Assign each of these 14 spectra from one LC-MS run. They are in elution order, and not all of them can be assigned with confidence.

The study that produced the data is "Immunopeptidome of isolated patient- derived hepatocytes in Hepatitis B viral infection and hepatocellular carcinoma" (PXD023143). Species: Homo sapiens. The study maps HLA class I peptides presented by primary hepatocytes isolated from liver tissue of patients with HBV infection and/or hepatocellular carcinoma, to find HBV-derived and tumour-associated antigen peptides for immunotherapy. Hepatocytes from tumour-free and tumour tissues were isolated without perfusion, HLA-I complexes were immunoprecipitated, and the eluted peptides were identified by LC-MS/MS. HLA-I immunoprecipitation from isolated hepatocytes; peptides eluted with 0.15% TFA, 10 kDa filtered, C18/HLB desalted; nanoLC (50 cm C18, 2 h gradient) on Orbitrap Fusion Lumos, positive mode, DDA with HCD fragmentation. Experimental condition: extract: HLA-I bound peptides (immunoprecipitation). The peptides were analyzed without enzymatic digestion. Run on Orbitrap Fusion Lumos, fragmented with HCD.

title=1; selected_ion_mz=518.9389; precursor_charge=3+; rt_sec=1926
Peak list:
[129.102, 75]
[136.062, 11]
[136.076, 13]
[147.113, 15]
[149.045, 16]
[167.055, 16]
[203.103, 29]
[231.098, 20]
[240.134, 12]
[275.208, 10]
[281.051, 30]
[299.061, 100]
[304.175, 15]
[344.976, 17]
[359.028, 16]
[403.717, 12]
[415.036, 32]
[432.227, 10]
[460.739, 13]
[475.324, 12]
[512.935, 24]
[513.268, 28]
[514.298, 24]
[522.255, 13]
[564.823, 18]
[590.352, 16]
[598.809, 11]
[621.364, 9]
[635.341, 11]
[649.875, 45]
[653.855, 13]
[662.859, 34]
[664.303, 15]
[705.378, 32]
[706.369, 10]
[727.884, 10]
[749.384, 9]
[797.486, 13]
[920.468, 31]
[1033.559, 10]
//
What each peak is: 147.113 -> y1, 275.208 -> y2, 475.324 -> y4, 590.352 -> y5, 705.378 -> y6, 403.717 -> y7^2, 432.227 -> y8^2, 920.468 -> y9, 460.739 -> y9^2, 1033.559 -> y10, 598.809 -> y11^2, 662.859 -> y12^2, 231.098 -> b2, 522.255 -> b4, 635.341 -> b5, 749.384 -> b7, 129.102 -> y1-H2O, 653.855 -> y12-H2O^2, 203.103 -> a2, 512.935 -> p-H2O^3, 513.268 -> p-NH3^3, 136.076 -> immonium Y
ID: TEKYLGGTDDTVKK (99%)
Precursor mass error: +0.8 ppm
Share of listed intensity explained: 52%
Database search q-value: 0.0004
Residues whose order the peaks leave open: T1-E2, T11-V12

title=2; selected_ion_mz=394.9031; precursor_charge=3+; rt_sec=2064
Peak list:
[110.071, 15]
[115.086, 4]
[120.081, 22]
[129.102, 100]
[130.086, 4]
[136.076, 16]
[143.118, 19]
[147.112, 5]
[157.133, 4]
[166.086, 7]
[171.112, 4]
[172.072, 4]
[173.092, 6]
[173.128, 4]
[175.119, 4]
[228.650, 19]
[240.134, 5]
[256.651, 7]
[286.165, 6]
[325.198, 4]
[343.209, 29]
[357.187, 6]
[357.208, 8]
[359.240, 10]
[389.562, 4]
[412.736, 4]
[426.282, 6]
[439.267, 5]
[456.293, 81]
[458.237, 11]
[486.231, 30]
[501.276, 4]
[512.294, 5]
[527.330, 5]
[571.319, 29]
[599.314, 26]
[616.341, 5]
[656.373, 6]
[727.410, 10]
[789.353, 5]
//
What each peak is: 359.240 -> y3, 456.293 -> y4, 228.650 -> y4^2, 357.187 -> b3, 486.231 -> b4, 599.314 -> b5, 727.410 -> b6, 412.736 -> b7^2, 439.267 -> y4-NH3, 173.092 -> a2, 458.237 -> a4, 571.319 -> a5, 325.198 -> int PAR, 527.330 -> int RELK
ID: AERELKPARI (99%)
Precursor mass error: -0.5 ppm
Share of listed intensity explained: 45%
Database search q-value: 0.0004
Residues whose order the peaks leave open: A1-R3, A8-I10

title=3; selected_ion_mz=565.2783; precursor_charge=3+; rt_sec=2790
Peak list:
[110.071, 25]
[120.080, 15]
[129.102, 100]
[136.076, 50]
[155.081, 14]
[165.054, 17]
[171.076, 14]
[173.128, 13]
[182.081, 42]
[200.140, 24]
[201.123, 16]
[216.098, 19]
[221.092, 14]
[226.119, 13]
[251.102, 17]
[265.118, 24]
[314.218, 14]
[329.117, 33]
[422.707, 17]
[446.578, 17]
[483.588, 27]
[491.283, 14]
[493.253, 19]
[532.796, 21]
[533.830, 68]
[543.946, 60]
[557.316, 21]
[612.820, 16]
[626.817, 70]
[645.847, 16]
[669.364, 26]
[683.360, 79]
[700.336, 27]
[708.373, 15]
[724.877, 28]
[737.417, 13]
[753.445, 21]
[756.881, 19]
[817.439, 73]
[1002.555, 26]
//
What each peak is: 182.081 -> y1, 329.117 -> y2, 216.098 -> b2, 626.817 -> b12^2, 683.360 -> b13^2, 756.881 -> b14^2, 265.118 -> y2-CH4SO, 491.283 -> y4-CH4SO, 543.946 -> p-CH4SO^3, 110.071 -> immonium H, 136.076 -> immonium Y
ID: SQHSKGSKSPDLLM(ox)Y (90%)
Precursor mass error: -0.6 ppm
Share of listed intensity explained: 37%
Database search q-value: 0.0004
Residues whose order the peaks leave open: S1-Q2, H3-L12

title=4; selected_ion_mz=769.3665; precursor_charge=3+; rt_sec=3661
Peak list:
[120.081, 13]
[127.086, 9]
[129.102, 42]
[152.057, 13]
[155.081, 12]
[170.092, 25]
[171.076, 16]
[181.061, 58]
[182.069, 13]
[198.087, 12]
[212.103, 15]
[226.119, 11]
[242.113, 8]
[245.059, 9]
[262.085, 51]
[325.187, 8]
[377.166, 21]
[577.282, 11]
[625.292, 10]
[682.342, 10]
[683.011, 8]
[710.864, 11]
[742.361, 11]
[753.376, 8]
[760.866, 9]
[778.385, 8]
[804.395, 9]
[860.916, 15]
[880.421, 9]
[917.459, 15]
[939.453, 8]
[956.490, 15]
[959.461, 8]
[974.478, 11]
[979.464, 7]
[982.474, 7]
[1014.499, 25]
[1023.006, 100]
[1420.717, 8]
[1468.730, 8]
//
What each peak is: 377.166 -> y3, 577.282 -> y5, 1420.717 -> y12, 710.864 -> y12^2, 860.916 -> y15^2, 917.459 -> y16^2, 974.478 -> y17^2, 1023.006 -> y18^2, 682.342 -> y18^3, 262.085 -> b2, 1014.499 -> y18-NH3^2, 198.087 -> b2-CH4SO, 245.059 -> b2-NH3, 212.103 -> int PN, 325.187 -> int PNL, 625.292 -> int PNLNAD, 120.081 -> immonium F
ID: NM(ox)PNLNADQRNGFIQSLKDD (90%)
Precursor mass error: +0.9 ppm
Share of listed intensity explained: 52%
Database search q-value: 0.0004
Residues whose order the peaks leave open: N1-M2, N6-D8, Q9-Q15, S16-L17, K18-D20

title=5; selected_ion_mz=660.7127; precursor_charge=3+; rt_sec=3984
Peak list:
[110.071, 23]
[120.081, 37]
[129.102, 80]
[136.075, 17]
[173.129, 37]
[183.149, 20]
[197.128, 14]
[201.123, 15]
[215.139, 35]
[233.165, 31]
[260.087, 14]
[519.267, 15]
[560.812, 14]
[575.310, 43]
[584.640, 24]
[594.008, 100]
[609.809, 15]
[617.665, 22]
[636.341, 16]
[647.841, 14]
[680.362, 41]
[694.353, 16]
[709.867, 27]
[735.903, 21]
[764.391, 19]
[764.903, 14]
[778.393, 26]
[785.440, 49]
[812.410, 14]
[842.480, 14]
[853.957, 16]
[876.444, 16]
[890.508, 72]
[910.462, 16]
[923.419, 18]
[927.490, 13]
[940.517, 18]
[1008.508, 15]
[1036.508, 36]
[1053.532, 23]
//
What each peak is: 636.341 -> y12^2, 735.903 -> y14^2, 785.440 -> y15^2, 890.508 -> y17^2, 594.008 -> y17^3, 201.123 -> b2, 173.129 -> a2
ID: SLPIVAKGILRGDDAREAV (60%)

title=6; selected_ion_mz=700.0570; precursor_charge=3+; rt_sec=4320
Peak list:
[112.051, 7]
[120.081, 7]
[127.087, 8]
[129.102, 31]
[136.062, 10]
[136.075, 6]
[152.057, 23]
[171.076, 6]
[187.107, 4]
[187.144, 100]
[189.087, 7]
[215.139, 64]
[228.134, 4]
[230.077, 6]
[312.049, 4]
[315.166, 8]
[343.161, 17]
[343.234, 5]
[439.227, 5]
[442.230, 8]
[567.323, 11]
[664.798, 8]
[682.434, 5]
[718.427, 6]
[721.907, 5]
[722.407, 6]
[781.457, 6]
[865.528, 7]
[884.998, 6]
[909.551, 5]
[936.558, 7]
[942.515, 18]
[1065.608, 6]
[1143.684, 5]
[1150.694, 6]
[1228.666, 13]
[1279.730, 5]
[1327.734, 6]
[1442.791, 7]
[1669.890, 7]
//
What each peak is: 343.234 -> y3, 781.457 -> y7, 909.551 -> y8, 1150.694 -> y11, 1279.730 -> y12, 1442.791 -> y13, 721.907 -> y13^2, 884.998 -> y17^2, 215.139 -> b2, 942.515 -> b18^2, 187.144 -> a2, 228.134 -> int NL, 230.077 -> int DGG, 343.161 -> int LDGG, 439.227 -> int PNNL, 567.323 -> int PNNLK, 136.075 -> immonium Y, 722.407 -> y13^2 13C
ID: TLDGGLVYEAGLKPNNLKPV (90%)
Precursor mass error: +1.0 ppm
Share of listed intensity explained: 59%
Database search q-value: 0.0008
Residues whose order the peaks leave open: T1-L2, G4-V7, A10-L12, P14-L17, P19-V20

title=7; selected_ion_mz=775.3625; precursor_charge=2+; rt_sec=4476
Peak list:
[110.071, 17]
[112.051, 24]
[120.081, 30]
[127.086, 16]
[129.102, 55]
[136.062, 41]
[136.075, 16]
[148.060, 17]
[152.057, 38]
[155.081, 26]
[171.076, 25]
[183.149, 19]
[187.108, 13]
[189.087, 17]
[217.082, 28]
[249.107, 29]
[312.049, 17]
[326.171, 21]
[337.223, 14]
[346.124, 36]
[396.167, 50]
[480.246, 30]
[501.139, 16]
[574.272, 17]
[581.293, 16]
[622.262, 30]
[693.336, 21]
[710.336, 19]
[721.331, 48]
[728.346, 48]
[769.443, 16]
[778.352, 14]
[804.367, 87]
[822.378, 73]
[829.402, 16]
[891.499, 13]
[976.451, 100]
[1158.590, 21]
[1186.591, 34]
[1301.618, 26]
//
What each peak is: 148.060 -> y1, 249.107 -> y2, 574.272 -> y5, 728.346 -> y7, 396.167 -> b3, 622.262 -> b5, 721.331 -> b6, 822.378 -> b7, 976.451 -> b9, 1186.591 -> b11, 1301.618 -> b12, 346.124 -> y3-H2O, 710.336 -> y7-H2O, 804.367 -> b7-H2O, 693.336 -> a6, 1158.590 -> a11, 127.086 -> int PG-CO, 155.081 -> int PG, 189.087 -> int DT-CO, 217.082 -> int DT, 326.171 -> int PEV, 480.246 -> int PGPID, 581.293 -> int PEVTPG, 110.071 -> immonium H, 120.081 -> immonium F
ID: (pyro)-QFHPEVTPGPIDTE (99%)
Precursor mass error: +0.5 ppm
Share of listed intensity explained: 72%
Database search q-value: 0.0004
Residues whose order the peaks leave open: Q1-H3, P4-E5, P8-G9, P10-I11

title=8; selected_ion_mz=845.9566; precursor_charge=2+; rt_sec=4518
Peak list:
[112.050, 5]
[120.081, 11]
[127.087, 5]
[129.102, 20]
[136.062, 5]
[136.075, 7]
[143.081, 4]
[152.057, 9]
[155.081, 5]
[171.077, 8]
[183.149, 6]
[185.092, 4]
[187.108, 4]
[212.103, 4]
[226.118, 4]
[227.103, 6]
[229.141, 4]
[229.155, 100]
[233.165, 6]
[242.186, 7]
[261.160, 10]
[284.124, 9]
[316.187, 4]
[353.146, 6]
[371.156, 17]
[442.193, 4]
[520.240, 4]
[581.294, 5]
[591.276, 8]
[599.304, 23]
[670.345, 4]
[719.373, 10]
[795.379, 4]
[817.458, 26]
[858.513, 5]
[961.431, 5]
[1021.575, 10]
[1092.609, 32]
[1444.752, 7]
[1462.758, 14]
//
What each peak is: 229.155 -> y2, 316.187 -> y3, 599.304 -> y6, 670.345 -> y7, 261.160 -> b2, 858.513 -> b8, 1021.575 -> b9, 1092.609 -> b10, 1462.758 -> b14, 581.294 -> y6-H2O, 1444.752 -> b14-H2O, 233.165 -> a2, 185.092 -> int PS, 227.103 -> int PE, 242.186 -> int LK, 284.124 -> int PEG, 371.156 -> int PEGS, 520.240 -> int PSTAY, 591.276 -> int PSTAYA, 120.081 -> immonium F, 136.075 -> immonium Y
ID: LFLKPSTAYAPEGSPI (90%)
Precursor mass error: +0.5 ppm
Share of listed intensity explained: 68%
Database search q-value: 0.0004
Residues whose order the peaks leave open: L1-F2, L3-A8, P11-G13, P15-I16

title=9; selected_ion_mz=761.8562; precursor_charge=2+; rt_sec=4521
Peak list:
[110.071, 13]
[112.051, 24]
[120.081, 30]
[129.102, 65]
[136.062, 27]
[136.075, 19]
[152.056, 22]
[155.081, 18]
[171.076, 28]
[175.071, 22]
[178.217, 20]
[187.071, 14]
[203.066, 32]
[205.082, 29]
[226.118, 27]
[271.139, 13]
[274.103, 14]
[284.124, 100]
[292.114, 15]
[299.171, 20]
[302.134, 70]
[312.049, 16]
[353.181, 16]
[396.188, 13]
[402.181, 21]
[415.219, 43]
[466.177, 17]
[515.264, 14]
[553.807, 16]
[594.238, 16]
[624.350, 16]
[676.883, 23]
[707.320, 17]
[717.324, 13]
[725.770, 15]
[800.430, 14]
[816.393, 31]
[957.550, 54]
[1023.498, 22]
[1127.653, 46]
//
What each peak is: 205.082 -> y2, 292.114 -> y3, 466.177 -> y5, 594.238 -> y6, 707.320 -> y7, 203.066 -> b2, 302.134 -> b3, 415.219 -> b4, 717.324 -> b7, 816.393 -> b8, 187.071 -> y2-H2O, 274.103 -> y3-H2O, 284.124 -> b3-H2O, 175.071 -> a2, 271.139 -> int GNV, 402.181 -> int MGNV
ID: DSVIMGNVLQSSSDA (99%)
Precursor mass error: -0.2 ppm
Share of listed intensity explained: 45%
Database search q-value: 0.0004
Residues whose order the peaks leave open: D1-S2, M5-N7, D14-A15

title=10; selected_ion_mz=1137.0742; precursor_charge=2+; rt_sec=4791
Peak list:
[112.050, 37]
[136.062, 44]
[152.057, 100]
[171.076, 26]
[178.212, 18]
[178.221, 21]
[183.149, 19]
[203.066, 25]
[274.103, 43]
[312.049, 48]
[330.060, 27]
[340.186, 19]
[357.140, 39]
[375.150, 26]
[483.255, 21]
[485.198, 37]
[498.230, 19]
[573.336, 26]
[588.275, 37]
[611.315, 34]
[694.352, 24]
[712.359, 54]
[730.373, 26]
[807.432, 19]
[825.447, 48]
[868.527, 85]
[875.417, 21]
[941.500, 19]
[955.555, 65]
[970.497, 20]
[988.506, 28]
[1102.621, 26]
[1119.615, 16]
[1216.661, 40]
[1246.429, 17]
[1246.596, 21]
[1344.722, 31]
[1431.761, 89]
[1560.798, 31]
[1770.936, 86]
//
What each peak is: 573.336 -> y5, 868.527 -> y8, 955.555 -> y9, 1102.621 -> y10, 1216.661 -> y11, 1344.722 -> y12, 1431.761 -> y13, 1560.798 -> y14, 1770.936 -> y16, 203.066 -> b2, 274.103 -> b3, 375.150 -> b4, 357.140 -> b4-H2O, 485.198 -> b5-H2O, 340.186 -> int PLE
ID: SDATQPLESQNFSPVVRDAVI (99%)
Precursor mass error: +0.1 ppm
Share of listed intensity explained: 47%
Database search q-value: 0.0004
Residues whose order the peaks leave open: S1-D2, P6-L7, P14-V16, R17-I21

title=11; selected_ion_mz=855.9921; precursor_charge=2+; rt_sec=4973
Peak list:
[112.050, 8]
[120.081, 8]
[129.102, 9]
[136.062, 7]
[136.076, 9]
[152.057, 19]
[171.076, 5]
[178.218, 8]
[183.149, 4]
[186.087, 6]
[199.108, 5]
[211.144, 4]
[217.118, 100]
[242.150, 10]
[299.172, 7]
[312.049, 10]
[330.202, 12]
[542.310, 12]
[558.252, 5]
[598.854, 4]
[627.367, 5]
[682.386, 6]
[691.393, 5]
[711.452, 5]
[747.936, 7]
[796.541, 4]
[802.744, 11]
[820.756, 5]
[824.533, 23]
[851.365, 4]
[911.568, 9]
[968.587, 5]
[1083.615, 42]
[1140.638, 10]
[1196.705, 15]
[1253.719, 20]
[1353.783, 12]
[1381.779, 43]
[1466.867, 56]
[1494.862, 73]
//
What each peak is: 217.118 -> y2, 330.202 -> y3, 242.150 -> b2, 711.452 -> b6, 824.533 -> b7, 911.568 -> b8, 968.587 -> b9, 1083.615 -> b10, 542.310 -> b10^2, 1196.705 -> b11, 598.854 -> b11^2, 1253.719 -> b12, 627.367 -> b12^2, 1381.779 -> b13, 691.393 -> b13^2, 1494.862 -> b14, 747.936 -> b14^2, 199.108 -> y2-H2O, 682.386 -> b13-H2O^2, 796.541 -> a7, 1353.783 -> a13, 1466.867 -> a14, 183.149 -> int LP-CO, 186.087 -> int GQ, 211.144 -> int LP, 299.172 -> int LGQ
ID: IQTLRVLSGDLGQLPT (99%)
Precursor mass error: +1.2 ppm
Share of listed intensity explained: 81%
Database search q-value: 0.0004
Residues whose order the peaks leave open: I1-Q2, T3-V6, P15-T16

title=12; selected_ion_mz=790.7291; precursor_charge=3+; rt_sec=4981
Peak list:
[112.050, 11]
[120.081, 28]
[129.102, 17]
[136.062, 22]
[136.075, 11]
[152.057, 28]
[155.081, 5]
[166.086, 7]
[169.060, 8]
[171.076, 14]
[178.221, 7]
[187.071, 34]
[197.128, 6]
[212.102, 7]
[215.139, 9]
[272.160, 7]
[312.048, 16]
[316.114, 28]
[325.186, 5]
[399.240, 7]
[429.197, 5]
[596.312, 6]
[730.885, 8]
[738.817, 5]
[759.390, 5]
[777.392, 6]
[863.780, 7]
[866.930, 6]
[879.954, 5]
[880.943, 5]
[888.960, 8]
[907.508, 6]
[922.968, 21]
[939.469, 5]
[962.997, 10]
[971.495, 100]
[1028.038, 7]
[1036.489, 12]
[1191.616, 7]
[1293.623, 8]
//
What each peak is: 166.086 -> y1, 1036.489 -> y8, 1293.623 -> y10, 922.968 -> y15^2, 971.495 -> y16^2, 1028.038 -> y17^2, 187.071 -> b2, 316.114 -> b3, 429.197 -> b4, 169.060 -> b2-H2O, 212.102 -> int PN, 325.186 -> int PNI, 120.081 -> immonium F
ID: (ac)-SGELPPNINIKEPRWDQSTF (90%)
Precursor mass error: +0.1 ppm
Share of listed intensity explained: 52%
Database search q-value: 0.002
Residues whose order the peaks leave open: S1-G2, P6-I10, K11-E12, P13-T19

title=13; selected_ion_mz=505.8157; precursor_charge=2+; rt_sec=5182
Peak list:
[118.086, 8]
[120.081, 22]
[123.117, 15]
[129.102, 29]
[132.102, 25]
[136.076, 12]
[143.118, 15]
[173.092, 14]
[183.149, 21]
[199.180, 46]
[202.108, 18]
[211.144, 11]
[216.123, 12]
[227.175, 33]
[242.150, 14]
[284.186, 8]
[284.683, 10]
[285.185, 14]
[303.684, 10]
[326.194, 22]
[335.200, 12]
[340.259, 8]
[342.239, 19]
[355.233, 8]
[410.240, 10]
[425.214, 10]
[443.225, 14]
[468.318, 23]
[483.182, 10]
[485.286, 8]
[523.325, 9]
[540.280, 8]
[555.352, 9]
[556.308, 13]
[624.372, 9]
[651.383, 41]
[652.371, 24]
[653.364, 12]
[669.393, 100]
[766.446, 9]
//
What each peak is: 132.102 -> y1, 342.239 -> y3, 227.175 -> b2, 340.259 -> b3, 468.318 -> b4, 555.352 -> b5, 669.393 -> b6, 766.446 -> b7, 653.364 -> y6-H2O, 651.383 -> b6-H2O, 652.371 -> b6-NH3, 199.180 -> a2, 183.149 -> int PL-CO, 211.144 -> int PL, 242.150 -> int LQ, 355.233 -> int ILQ, 443.225 -> int LQSN
ID: IILQSNPLL (99%)
Precursor mass error: -0.3 ppm
Share of listed intensity explained: 58%
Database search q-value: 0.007
Residues whose order the peaks leave open: none

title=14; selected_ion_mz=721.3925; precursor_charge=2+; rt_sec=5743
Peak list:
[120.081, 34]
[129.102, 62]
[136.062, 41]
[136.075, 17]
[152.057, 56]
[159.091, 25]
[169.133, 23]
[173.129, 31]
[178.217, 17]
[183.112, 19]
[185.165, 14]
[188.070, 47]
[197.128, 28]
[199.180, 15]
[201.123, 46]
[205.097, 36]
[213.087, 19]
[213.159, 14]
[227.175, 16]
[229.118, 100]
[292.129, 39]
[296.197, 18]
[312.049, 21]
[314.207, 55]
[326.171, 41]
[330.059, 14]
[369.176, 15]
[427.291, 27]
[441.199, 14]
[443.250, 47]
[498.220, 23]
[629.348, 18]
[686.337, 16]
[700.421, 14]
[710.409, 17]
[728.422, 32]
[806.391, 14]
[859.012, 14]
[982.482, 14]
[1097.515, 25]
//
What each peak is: 443.250 -> y4, 201.123 -> b2, 314.207 -> b3, 427.291 -> b4, 629.348 -> b6, 728.422 -> b7, 229.118 -> y2-H2O, 183.112 -> b2-H2O, 296.197 -> b3-H2O, 710.409 -> b7-H2O, 173.129 -> a2, 700.421 -> a7, 326.171 -> int PVE, 369.176 -> int VGDP, 441.199 -> int DPVE
ID: SLILSDVVGDPVEV (90%)
Precursor mass error: -0.5 ppm
Share of listed intensity explained: 43%
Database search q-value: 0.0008
Residues whose order the peaks leave open: S1-L2, S5-D6, V8-D10, P11-V14